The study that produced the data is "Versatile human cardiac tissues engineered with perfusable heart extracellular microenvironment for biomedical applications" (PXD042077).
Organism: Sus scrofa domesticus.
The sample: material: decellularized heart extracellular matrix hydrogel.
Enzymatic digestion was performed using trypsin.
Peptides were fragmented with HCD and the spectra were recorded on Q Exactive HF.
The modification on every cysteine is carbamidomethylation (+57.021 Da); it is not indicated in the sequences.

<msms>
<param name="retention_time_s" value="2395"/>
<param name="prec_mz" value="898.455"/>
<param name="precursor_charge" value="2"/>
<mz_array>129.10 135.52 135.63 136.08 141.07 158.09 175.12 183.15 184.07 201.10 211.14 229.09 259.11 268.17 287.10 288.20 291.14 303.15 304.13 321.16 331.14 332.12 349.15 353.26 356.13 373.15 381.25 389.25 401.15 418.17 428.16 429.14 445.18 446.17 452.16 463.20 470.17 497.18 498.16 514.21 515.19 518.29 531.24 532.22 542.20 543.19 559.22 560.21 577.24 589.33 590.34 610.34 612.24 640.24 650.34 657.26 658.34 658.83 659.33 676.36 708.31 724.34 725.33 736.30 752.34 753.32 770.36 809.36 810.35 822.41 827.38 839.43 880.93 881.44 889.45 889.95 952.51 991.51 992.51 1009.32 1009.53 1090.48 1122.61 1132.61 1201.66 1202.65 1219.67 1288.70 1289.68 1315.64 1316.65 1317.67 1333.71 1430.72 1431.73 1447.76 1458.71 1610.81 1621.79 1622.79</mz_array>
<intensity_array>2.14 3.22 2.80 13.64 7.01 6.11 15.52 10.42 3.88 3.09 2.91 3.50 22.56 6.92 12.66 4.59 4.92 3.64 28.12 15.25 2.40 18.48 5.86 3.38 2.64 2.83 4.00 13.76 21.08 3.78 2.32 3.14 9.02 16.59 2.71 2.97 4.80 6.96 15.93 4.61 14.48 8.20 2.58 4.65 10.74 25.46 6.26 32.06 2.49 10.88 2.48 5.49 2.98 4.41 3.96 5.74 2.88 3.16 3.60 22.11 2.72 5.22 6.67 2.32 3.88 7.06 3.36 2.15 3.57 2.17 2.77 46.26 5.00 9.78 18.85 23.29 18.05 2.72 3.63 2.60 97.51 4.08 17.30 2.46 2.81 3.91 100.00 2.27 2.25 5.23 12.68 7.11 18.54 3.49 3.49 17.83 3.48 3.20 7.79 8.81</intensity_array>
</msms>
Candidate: unknown